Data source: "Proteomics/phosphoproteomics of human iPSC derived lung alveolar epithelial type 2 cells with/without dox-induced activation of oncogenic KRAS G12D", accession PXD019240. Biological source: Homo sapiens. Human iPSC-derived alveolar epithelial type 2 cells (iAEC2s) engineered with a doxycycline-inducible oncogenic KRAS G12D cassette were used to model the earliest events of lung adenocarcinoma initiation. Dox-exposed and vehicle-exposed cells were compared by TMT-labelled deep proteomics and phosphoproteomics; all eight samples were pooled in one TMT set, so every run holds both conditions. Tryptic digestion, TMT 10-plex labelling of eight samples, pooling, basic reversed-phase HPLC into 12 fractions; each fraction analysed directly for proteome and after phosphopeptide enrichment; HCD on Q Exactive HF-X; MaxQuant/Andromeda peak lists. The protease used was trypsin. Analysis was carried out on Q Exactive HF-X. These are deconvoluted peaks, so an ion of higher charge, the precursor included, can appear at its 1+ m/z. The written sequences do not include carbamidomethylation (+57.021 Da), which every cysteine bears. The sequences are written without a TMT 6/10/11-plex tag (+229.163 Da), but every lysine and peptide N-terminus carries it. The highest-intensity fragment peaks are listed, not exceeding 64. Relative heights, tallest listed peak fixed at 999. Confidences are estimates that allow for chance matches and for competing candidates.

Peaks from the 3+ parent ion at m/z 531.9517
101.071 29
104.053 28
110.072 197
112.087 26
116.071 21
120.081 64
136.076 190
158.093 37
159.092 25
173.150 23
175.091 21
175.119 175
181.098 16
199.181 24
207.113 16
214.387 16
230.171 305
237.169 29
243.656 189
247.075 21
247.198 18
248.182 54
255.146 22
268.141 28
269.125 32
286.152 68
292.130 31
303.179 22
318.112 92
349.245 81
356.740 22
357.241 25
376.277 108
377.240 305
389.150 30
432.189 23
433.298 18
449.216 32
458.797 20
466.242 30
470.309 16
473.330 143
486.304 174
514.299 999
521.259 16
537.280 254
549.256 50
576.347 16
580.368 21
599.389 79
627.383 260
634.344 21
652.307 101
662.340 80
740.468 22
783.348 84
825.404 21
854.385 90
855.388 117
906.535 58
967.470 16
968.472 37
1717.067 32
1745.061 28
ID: FHLIAMDAYQR, 99%
Mods: only the fixed ones
Chemical formula: C70[13C]4H113N18[15N]O18S
Calculated monoisotopic mass: 1592.8336 Da
Error: -0.2 ppm
Share of listed intensity explained: 73%
Backbone bonds with an ion: 10 of 10
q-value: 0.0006
Protein match: Protein FRA10AC1 (FRA10AC1, Q70Z53)
Species: Homo sapiens
Measured neutral mass: 1592.833 Da
Order taken from the database: none
Annotation: {"imm. Q": 101.071, "imm. M": 104.053, "imm. H": 110.072, "imm. R-NH3": 112.087, "imm. F": 120.081, "imm. Y": 136.076, "y1-NH3": 158.093, "y1": 175.119, "whole tag": 230.171, "int(MD)": 247.075, "y2-NH3": 286.152, "int(YQ)": 292.130, "y2": 303.179, "int(AMD)": 318.112, "a1": 349.245, "b1": 377.240, "int(AMDA)": 389.150, "y3-NH3": 449.216, "y3": 466.242, "a2": 486.304, "b2": 514.299, "y4": 537.280, "a3": 599.389, "b3": 627.383, "y5": 652.307, "b4": 740.468, "y6": 783.348, "y7": 854.385, "y8": 967.470}